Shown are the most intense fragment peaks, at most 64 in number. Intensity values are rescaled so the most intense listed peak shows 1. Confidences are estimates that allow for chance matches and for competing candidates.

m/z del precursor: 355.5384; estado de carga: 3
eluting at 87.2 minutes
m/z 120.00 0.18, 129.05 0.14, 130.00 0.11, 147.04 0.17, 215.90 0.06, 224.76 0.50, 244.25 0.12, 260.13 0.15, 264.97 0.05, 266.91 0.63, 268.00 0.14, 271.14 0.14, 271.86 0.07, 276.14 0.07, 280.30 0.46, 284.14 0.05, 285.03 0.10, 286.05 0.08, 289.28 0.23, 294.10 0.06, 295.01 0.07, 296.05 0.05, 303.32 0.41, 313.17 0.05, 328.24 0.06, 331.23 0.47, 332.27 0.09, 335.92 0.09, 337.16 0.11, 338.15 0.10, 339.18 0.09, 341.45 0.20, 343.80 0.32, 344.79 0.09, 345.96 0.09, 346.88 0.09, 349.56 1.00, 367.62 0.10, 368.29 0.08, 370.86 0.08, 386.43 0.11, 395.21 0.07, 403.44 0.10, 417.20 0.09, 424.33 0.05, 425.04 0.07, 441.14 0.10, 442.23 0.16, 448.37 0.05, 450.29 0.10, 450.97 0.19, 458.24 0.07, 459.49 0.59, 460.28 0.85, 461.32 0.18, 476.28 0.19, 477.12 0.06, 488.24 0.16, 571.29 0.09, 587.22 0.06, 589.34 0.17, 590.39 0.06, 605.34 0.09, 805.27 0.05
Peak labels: 147.04 = y1 +K, 260.13 = y2 +I, 331.23 = y3 +A, 460.28 = y4 +E, 589.34 = y5 +E, 395.21 = y7 2+ +TV, 459.49 = y8 2+ +K, 276.14 = b2 +FK, 476.28 = b4 +TV, 605.34 = b5 +E, 303.32 = b5 2+, 367.62 = b6 2+ +E, 805.27 = b7 +A, 403.44 = b7 2+, 129.05 = y1-H2O, 313.17 = y3-H2O, 442.23 = y4-H2O, 571.29 = y5-H2O, 458.24 = b4-H2O, 349.56 = precursor-H2O 3+, 120.00 = immonium F, 461.32 = y4 isotope, 477.12 = b4 isotope, 590.39 = y5 isotope
Leading candidate: FKTVEEAIK
Conf.: 0.99
Other candidates: none
Modifications: none
Elemental formula: C49H81N11O15
Monoisotopic mass: 1063.5914 Da
Error: +1.9 ppm
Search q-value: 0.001
From protein: Aldehyde dehydrogenase 1 (KIW84_070386, A0A9D4VG67)
Species: Pisum sativum
Measured neutral mass: 1063.593 Da

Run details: Organism of origin: Lathyrus oleraceus. The study compares root proteome responses of a highly symbiotically responsive pea genotype (k-8274) and a low-responsive genotype (k-3358) grown in non-sterile soil. Plants were left uninoculated, given mineral nitrogen, inoculated with rhizobia, or co-inoculated with rhizobia and arbuscular mycorrhizal fungi, and roots were harvested after four weeks. This deposit holds only a subset of runs (control and rhizobia plus AMF). Proteins were subjected to digestion with trypsin. MS instrument: LTQ Orbitrap | fragmentation: CID. MS2 resolution: low (0.5 m/z tolerance).